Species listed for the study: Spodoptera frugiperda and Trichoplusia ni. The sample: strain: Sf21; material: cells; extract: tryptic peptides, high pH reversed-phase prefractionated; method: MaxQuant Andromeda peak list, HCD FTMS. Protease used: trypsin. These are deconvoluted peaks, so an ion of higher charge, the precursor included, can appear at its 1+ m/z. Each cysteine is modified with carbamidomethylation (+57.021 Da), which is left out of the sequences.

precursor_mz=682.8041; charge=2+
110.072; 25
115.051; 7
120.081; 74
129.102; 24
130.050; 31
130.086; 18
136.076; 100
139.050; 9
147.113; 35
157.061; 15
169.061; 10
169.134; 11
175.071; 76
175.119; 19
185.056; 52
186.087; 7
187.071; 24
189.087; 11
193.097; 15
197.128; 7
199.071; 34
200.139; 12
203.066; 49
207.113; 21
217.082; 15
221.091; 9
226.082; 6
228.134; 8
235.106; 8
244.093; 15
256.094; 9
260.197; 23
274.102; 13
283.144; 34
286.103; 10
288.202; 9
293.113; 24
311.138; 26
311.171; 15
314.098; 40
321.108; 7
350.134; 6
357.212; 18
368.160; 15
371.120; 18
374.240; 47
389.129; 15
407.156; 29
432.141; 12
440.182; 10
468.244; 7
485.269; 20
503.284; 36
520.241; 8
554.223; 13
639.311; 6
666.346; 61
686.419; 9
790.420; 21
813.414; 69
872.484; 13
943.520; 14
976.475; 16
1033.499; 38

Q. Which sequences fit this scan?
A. DSEGYFYENLK
Estimated confidence: near certain, 99%

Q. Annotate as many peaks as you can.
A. 147.113 = y1 +K, 260.197 = y2 +L, 374.240 = y3 +N, 503.284 = y4 +E, 666.346 = y5 +Y, 813.414 = y6 +F, 976.475 = y7 +Y, 1033.499 = y8 +G, 203.066 = b2 +DS, 389.129 = b4 +EG, 129.102 = y1-H2O, 130.086 = y1-NH3, 357.212 = y3-NH3, 485.269 = y4-H2O, 185.056 = b2-H2O, 314.098 = b3-H2O, 371.120 = b4-H2O, 175.071 = a2, 169.061 = internal-EG-H2O, 187.071 = internal-EG, 189.087 = internal-SE-CO, 193.097 = internal-GY-CO, 199.071 = internal-SE-H2O, 200.139 = internal-NL-CO, 217.082 = internal-SE, 221.091 = internal-GY, 226.082 = internal-EN-H2O, 228.134 = internal-NL, 244.093 = internal-EN, 256.094 = internal-SEG-H2O, 274.102 = internal-SEG, 283.144 = internal-YF-CO, 293.113 = internal-YE, 311.138 = internal-YF, 350.134 = internal-EGY, 368.160 = internal-GYF, 407.156 = internal-YEN, 440.182 = internal-FYE, 520.241 = internal-YENL, 554.223 = internal-FYEN, 120.081 = imm. F, 136.076 = imm. Y

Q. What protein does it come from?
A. VPS35 endosomal protein-sorting factor-like (LOC118267305, A0A9R0E448, Spodoptera frugiperda), residues 321 to 331; it is shared, with other genes numbering 1.

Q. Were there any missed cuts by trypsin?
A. It has none.